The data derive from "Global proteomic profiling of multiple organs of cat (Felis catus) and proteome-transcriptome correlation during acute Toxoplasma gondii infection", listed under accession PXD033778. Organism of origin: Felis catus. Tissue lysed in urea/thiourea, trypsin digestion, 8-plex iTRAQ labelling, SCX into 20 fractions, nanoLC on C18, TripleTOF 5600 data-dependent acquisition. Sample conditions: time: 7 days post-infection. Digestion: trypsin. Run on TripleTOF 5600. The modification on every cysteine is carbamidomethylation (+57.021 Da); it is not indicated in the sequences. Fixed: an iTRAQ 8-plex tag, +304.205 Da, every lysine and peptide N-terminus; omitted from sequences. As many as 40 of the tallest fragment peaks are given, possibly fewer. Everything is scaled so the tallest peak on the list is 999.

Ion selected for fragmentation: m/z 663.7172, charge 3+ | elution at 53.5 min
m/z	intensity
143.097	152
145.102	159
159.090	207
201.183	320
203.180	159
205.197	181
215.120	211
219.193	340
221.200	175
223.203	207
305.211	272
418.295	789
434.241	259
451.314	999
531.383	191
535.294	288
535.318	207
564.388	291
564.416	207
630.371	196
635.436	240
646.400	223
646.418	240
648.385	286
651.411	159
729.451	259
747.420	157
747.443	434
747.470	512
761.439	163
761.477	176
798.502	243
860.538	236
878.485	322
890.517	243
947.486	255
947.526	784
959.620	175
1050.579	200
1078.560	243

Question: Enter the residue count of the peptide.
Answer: 12 residues in total.

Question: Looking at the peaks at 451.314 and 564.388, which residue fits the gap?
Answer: A difference of 113.074 is observed; it matches leucine or isoleucine (L/I), residue mass 113.084.

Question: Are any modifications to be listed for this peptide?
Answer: No, none to report.

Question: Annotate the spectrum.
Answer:
305.21 → tag ion
451.31 → y1
535.29 → b2
564.39 → y2
630.37 → b3-18
648.39 → b3
761.48 → b4
798.50 → y4
890.52 → b5
947.53 → b6
1050.58 → a7
1078.56 → b7

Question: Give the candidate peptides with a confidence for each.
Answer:
#1 ETLLEGMLFSLK (99%)

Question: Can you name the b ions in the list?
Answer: b2, b3, b4, b5, b6 and b7.